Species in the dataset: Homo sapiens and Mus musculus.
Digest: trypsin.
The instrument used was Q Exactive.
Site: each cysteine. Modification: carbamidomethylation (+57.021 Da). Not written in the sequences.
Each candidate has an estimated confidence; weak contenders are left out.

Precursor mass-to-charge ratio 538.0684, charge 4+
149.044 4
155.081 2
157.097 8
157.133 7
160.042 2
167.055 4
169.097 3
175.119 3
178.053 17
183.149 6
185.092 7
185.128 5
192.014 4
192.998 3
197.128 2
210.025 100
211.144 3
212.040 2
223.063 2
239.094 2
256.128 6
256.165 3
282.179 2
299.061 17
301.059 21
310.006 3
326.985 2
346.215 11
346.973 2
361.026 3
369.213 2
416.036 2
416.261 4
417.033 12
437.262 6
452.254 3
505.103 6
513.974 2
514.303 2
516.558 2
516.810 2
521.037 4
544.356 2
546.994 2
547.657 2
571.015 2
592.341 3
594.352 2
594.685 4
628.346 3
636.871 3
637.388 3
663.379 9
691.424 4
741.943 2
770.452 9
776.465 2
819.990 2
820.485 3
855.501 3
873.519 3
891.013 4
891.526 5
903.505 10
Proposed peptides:
* SPAIAAVGPIKQLPDFKQIR (prob. 0.99)
Molecular formula: C99H165N27O26
Calculated monoisotopic mass: 2148.2419 Da
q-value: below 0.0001
Taxon: Homo sapiens
Observed mass: 2148.244 Da
Order not fixed by the main ion series: S1-P2, P9-I10, K11-L13, P14-D15, Q18-I19
What each peak is: a2 (157.097) | y1 (175.119) | b2 (185.092) | b3 (256.128) | int(AIA) (256.165) | int(PAI) (282.179) | y5^2 (346.215) | b4 (369.213) | y3 (416.261) | y7^2 (452.254) | y13^3 (513.974) | y4 (544.356) | y14^3 (546.994) | b7-18 (592.341) | y16^3 (594.352) | y16^3 iso1 (594.685) | y10^2 (636.871) | y5 (691.424) | y12^2 (741.943) | y13^2 (770.452) | y14^2 (819.990) | y14^2 iso1 (820.485) | y15^2 (855.501) | y7 (903.505)